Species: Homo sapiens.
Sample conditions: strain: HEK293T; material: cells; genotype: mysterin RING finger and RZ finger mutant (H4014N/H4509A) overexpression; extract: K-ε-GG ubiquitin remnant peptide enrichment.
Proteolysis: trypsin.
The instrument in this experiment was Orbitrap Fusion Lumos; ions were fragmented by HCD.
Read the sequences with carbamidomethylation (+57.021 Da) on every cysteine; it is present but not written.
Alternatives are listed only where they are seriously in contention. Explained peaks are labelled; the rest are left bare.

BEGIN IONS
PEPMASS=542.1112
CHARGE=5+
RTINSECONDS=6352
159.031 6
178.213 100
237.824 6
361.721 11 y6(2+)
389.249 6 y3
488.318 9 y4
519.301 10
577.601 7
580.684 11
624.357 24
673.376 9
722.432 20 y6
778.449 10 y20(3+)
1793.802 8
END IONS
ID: FPETYHHVLHSLLLAIIPHVTIR, probability 0.60; else another sequence or form, probability 0.40
Observed mass: 2705.520 Da